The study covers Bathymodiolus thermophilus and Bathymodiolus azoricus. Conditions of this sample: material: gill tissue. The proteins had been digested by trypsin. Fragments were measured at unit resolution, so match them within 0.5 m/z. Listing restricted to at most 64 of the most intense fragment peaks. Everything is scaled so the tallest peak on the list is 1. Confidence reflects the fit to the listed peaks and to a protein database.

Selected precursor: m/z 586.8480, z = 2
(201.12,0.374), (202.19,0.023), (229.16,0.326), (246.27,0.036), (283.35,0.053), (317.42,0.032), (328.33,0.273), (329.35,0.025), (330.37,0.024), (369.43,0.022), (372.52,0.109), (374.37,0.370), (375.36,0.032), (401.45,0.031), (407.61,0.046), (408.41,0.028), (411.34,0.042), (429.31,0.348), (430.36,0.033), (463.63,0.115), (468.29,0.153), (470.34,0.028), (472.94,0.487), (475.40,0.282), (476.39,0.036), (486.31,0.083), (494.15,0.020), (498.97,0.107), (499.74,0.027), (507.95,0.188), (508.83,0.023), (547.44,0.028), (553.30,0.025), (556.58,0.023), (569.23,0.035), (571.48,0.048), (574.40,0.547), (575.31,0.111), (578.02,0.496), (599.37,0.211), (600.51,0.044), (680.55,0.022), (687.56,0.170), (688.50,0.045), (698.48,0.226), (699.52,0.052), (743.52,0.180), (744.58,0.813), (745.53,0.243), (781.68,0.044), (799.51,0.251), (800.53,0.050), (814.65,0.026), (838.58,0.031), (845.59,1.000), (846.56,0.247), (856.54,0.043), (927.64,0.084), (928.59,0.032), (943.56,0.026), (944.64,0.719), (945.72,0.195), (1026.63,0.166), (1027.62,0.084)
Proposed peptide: EVVTGIVTGAVK
How sure: low
Next best: DIVTGIVTGAVK (very low)
Precursor neutral mass: 1171.681 Da
Labelled peaks for the leading candidate: a(2) 201.12, b(2) 229.16, y(2) 246.27, y(3) 317.42, b(3) 328.33, y(4) 374.37, y(4) iso1 375.36, a(4) 401.45, b(4)-H2O 411.34, b(4) 429.31, b(4) iso1 430.36, b(5)-H2O 468.29, y(10) 2+ 472.94, y(5) 475.40, y(5) iso1 476.39, b(5) 486.31, a(6) 571.48, y(6) 574.40, y(6) iso1 575.31, parent-H2O 2+ 578.02, b(6) 599.37, b(6) iso1 600.51, b(7)-H2O 680.55, y(7) 687.56, y(7) iso1 688.50, b(7) 698.48, b(7) iso1 699.52, y(8) 744.58, y(8) iso1 745.53, b(8) 799.51, b(8) iso1 800.53, b(9)-H2O 838.58, y(9) 845.59, y(9) iso1 846.56, b(9) 856.54, b(10) or y(10)-NH3 927.64, y(10) 944.64, y(10) iso1 945.72, b(11) 1026.63, b(11) iso1 1027.62